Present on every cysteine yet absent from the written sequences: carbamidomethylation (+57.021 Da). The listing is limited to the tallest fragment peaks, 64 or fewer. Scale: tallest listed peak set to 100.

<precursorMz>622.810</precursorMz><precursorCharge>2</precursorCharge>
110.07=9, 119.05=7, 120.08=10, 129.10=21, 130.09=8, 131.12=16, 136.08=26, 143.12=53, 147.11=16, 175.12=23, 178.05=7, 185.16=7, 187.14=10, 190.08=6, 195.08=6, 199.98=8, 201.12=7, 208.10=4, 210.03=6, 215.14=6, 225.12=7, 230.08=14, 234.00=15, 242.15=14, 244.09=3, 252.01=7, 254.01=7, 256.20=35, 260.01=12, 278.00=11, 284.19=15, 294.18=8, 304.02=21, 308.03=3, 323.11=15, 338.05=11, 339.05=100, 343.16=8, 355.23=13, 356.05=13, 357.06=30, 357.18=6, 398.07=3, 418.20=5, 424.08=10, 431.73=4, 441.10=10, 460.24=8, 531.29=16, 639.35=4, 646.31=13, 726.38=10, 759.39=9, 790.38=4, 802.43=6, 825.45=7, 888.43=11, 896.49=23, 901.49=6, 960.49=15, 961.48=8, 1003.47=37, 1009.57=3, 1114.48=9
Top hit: LQDELDIQDR (very strong, 99%)
Mods: none; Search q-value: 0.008; Protein's organism: Dictyostelium discoideum
Marked peaks: 175.12 y1+, 225.12 b2-NH3+, 242.15 b2+, 357.18 b3+, 418.20 y3+, 531.29 y4+, 646.31 y5+, 759.39 y6+, 888.43 y7+, 1003.47 y8+

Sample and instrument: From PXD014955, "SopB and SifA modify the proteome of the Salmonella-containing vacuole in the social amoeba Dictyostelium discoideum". Species in the dataset: Dictyostelium discoideum and Salmonella enterica subsp. enterica serovar Typhimurium str. 14028S. Vacuole-enriched fractions run on NuPAGE 4-12% gel, each lane cut into 10 slices, reduced, alkylated, in-gel trypsin digestion, C18 desalting; nano-LC (EASY-nLC 1000, 15 cm C18, 30 min gradient) on Q Exactive Plus, DDA top-10 HCD. Sample details: fraction: gel slice 6. Peptides were produced with trypsin as the protease. Fragmentation mode: HCD.